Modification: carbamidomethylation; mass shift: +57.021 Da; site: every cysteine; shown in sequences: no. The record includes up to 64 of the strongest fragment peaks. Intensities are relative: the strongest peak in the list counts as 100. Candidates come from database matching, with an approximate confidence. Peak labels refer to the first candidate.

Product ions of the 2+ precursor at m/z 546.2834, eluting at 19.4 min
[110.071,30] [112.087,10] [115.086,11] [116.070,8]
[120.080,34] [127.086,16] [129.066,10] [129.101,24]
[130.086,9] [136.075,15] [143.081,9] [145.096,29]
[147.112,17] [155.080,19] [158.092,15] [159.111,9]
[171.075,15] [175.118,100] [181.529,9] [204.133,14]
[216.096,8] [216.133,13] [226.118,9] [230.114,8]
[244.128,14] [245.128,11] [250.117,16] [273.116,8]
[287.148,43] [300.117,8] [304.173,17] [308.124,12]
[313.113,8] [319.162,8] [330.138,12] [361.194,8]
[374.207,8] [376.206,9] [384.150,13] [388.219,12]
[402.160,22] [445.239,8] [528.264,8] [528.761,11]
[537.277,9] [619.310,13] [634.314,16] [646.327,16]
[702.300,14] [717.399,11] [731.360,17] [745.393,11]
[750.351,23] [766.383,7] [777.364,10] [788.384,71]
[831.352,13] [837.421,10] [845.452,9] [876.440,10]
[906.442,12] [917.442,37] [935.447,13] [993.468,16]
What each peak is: y1 +R at 175.12, y6 at 634.31, y7 +P at 731.36, y8 +G at 788.38, b2 +FR at 304.17, b3 +G at 361.19, b6 +PST at 646.33, b7 +V at 745.39, b9 +GD at 917.44, y1-17 at 158.09, y2-17 at 273.12, y3-17 at 330.14, b2-17 at 287.15, a7 at 717.40, parent-18^2+ at 537.28, internal-GP-28 at 127.09, internal-GP at 155.08, immonium R-17 at 112.09, immonium F at 120.08
Match: FRGPSTVGDR, 99%
Chemical formula: C46H74N16O15
Calculated mass: 1090.5520 Da
Explained intensity: 45%
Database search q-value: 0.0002
Organism: Mus musculus
Observed mass: 1090.552 Da
Order not shown by the fragments: F1-R2, S5-T6, G8-D9

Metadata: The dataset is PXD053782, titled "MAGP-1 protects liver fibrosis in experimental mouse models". Sampled organism(s): Mus musculus. The study asks how loss of the microfibril protein MFAP-2 affects the extracellular matrix in fibrotic mouse liver. Livers from Mfap2 knockout mice and wild-type littermates, both given carbon tetrachloride (CCl4) for 8 weeks, were decellularized, and the insoluble matrisome of the scaffolds was compared by label-free proteomics. Recorded for this sample: material: liver extracellular matrix scaffold; genotype: wild type (Mfap2+/+ littermate); treatment: carbon tetrachloride (CCl4) injection; time: 8 weeks of CCl4; extract: decellularized insoluble matrix, in-solution digest. The digesting enzyme was trypsin. Peptides were fragmented with HCD and the spectra were recorded on LTQ Orbitrap Elite.